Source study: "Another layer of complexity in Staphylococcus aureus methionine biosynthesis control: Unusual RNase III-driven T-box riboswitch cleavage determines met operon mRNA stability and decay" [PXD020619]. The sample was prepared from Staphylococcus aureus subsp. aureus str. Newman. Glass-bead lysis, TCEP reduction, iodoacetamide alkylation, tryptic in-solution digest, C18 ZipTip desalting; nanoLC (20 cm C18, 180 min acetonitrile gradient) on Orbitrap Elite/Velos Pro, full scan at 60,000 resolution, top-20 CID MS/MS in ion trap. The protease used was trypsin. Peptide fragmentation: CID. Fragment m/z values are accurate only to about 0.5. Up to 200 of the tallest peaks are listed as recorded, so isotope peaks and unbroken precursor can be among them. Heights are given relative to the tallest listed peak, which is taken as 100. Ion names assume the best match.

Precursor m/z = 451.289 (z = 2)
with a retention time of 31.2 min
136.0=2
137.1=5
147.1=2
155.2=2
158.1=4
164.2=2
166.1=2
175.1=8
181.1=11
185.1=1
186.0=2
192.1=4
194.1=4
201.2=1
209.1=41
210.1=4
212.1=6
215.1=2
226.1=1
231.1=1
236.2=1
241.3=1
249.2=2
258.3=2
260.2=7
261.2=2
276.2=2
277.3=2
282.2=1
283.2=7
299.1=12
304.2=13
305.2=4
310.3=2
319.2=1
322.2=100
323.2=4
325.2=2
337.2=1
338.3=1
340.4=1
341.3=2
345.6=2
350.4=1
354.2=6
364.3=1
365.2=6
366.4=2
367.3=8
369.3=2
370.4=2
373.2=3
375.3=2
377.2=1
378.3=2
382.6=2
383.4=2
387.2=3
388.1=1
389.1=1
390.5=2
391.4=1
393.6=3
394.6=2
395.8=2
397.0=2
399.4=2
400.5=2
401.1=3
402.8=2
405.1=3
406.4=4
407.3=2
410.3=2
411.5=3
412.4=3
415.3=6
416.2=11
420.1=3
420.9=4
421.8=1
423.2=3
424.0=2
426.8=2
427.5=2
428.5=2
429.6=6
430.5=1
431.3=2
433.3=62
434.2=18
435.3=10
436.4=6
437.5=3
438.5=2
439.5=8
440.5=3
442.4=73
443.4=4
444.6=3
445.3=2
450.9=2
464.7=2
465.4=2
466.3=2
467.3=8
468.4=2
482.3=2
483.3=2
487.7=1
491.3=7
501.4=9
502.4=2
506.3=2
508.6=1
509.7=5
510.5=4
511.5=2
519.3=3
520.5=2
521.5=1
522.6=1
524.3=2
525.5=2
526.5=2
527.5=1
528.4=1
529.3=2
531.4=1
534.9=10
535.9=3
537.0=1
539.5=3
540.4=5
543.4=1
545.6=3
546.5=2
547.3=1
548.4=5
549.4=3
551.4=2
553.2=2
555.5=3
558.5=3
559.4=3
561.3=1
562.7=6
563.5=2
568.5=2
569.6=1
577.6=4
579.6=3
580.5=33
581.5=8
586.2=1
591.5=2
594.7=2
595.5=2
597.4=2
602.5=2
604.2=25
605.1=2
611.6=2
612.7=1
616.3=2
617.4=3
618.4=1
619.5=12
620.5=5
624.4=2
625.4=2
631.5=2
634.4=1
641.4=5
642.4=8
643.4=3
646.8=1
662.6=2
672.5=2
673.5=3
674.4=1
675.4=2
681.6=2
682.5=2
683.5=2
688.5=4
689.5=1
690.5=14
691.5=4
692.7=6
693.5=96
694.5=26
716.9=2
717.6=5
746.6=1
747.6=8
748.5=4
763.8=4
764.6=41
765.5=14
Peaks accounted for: b3 (322.2), y7 (693.5), parent-H2O 2+ (442.4), b2 (209.1), y8 (764.6), y6 (580.5), y7 isotope (694.5), y8 isotope (765.5), b7 (690.5), b3-H2O (304.2), b6 (619.5), a2 (181.1), b4 (435.3), y6 isotope (581.5), b8 (747.6), y5 (467.3), y3 (283.2), y2 (212.1), y4 (354.2), b6 isotope (620.5), b5 (548.4), b7 isotope (691.5), b8 isotope (748.5), y5 isotope (468.4), y1 (155.2)
Call: HAIILAAGK[+8.0142] (0.99)
Modifications: a heavy SILAC label on K9
Calculated mass: 900.5636 Da
Explained intensity: 49%
Bond coverage: 8 of 8
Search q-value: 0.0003
Taxon: Staphylococcus aureus
Precursor neutral mass: 900.563 Da
Order taken from the database: none